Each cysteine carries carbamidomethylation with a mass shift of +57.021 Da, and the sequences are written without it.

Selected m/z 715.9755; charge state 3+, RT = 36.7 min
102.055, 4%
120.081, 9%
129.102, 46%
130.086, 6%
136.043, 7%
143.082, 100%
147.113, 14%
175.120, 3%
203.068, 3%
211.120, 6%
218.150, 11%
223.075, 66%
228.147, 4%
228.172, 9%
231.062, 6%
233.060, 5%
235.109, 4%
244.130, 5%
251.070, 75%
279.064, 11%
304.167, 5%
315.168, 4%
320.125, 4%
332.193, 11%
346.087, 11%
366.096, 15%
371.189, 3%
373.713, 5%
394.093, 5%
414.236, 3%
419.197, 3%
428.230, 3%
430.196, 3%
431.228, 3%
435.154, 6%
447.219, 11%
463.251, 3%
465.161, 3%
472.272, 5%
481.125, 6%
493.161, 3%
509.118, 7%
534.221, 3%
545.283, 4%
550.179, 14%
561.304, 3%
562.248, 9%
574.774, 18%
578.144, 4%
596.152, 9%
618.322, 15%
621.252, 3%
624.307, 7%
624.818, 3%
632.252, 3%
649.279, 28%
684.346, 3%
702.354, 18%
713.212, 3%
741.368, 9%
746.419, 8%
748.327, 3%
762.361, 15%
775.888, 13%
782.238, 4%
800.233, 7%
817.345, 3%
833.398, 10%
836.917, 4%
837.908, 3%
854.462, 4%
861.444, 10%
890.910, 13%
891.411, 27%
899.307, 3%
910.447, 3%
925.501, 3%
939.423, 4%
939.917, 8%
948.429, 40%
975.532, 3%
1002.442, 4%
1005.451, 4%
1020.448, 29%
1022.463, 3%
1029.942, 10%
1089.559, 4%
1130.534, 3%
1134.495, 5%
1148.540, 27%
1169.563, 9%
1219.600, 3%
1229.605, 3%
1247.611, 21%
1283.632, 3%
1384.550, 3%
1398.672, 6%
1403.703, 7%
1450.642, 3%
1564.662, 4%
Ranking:
1. SM[+31.9898]DDDFGVVKEEISDDNAK - strong, 90%
Modified residues: dioxidation on M2
Chemical formula: C87H136N22O39S
Matched intensity: 69%
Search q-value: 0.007
Protein: Segment polarity protein dishevelled homolog DVL-3 (DVL3, Q92997)
Neutral mass: 2144.905 Da
Fragment matches:
147.113,y1
218.150,y2
332.193,y3
447.219,y4
562.248,y5
649.279,y6
762.361,y7
891.411,y8
1020.448,y9
1148.540,y10
574.774,y10++
1247.611,y11
624.307,y11++
1403.703,y13
702.354,y13++
775.888,y14++
833.398,y15++
890.910,y16++
948.429,y17++
1029.942,y18++
251.070,b2
366.096,b3
481.125,b4
596.152,b5
800.233,b7
899.307,b8
1384.550,b12
129.102,y1-H2O
130.086,y1-NH3
315.168,y3-NH3
430.196,y4-NH3
632.252,y6-NH3
1002.442,y9-H2O
1130.534,y10-H2O
1229.605,y11-H2O
939.423,y17-H2O++
939.917,y17-NH3++
233.060,b2-H2O
578.144,b5-H2O
782.238,b7-H2O
223.075,a2
203.068,int SD
228.172,int VK
231.062,int DD
279.064,int M[+31.9898]D
304.167,int FGV
320.125,int DFG
346.087,int DDD
394.093,int M[+31.9898]DD
435.154,int DDFG
509.118,int M[+31.9898]DDD
102.055,imm. E
120.081,imm. F

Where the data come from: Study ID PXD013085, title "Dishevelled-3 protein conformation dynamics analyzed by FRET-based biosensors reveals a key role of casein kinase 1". The specimen is from Homo sapiens. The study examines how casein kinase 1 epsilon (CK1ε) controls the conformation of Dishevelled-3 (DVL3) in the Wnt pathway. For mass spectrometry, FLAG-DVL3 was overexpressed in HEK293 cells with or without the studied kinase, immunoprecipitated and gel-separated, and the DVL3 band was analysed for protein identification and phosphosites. Recorded for this sample: strain: HEK293; material: immunoprecipitated FLAG-DVL3 gel band from cells; genotype: FLAG-DVL3 overexpression; extract: TiO2 phosphopeptide enrichment; method: nanoLC-MS/MS DDA HCD, 65 min gradient. The peptides come from proteins digested with trypsin. For these spectra the fragmentation method was HCD.